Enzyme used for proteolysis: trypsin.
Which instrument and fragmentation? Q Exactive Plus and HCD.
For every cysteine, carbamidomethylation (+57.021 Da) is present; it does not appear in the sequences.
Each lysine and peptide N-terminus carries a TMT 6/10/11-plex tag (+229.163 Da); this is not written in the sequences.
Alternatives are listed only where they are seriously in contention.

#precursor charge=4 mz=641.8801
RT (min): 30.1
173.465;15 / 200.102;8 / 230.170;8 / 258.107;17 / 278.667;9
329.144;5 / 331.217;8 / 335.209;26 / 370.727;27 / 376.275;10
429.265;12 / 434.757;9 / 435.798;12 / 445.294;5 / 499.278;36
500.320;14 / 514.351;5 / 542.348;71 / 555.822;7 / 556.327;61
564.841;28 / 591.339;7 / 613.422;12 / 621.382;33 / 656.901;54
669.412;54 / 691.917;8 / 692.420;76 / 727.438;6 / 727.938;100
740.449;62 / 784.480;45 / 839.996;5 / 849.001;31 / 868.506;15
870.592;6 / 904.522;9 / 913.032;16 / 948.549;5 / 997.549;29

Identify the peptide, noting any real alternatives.
1) TPQLAQELAAALEEHKK | firm

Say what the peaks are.
376.275 y1; 870.592 y3; 435.798 y3^2; 500.320 y4^2; 564.841 y5^2; 621.382 y6^2; 656.901 y7^2; 692.420 y8^2; 727.938 y9^2; 784.480 y10^2; 849.001 y11^2; 913.032 y12^2; 948.549 y13^2; 331.217 b1; 556.327 b3; 669.412 b4; 740.449 b5; 868.506 b6; 997.549 b7; 839.996 y11-H2O^2; 904.522 y12-NH3^2; 200.102 internal AQ; 258.107 internal QE; 329.144 internal AQE; 230.170 intact tag

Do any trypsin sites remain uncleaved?
1, namely after K16.